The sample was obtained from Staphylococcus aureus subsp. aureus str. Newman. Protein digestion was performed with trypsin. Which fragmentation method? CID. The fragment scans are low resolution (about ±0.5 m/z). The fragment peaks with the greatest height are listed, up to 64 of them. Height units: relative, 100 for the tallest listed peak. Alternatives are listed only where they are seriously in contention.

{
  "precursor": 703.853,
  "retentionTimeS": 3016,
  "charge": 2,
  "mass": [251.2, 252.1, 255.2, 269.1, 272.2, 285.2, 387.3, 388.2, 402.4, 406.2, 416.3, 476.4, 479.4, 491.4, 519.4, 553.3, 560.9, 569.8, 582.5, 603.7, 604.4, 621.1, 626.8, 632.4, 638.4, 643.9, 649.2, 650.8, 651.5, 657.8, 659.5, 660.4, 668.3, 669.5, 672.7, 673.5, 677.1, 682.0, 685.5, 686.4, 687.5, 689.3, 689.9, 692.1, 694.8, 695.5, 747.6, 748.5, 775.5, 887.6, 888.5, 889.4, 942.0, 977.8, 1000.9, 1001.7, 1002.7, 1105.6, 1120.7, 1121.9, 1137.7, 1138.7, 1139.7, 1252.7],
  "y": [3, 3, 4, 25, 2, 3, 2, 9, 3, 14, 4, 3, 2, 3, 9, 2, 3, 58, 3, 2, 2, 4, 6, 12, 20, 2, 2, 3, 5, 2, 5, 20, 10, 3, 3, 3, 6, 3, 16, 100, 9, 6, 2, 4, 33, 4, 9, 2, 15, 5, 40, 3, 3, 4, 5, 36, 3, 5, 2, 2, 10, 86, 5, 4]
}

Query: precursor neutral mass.
1405.691 Da; that is (m/z − 1.00728) times 2.

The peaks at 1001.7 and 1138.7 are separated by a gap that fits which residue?
The gap equals 137.0 and corresponds to histidine (H), which has a residue mass of 137.1.

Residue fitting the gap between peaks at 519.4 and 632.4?
They sit 113.0 apart, and that matches leucine or isoleucine (L/I) (residue mass 113.1).

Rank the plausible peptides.
MHHLIDTEQFK[+8.0142]
Assignment confidence: 99%

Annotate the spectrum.
251.2 (b2-H2O), 269.1 (b2), 285.2 (y2-NH3), 388.2 (b3-H2O), 406.2 (b3), 491.4 (a4), 519.4 (b4), 569.8 (y9++), 604.4 (a5), 632.4 (b5), 638.4 (y10++), 660.4 (y5), 694.8 (precursor-H2O++), 747.6 (b6), 748.5 (b6 isotope), 775.5 (y6), 888.5 (y7), 889.4 (y7 isotope), 1001.7 (y8), 1002.7 (y8 isotope), 1105.6 (b9), 1120.7 (y9-H2O), 1121.9 (y9-H2O isotope), 1138.7 (y9), 1139.7 (y9 isotope), 1252.7 (b10)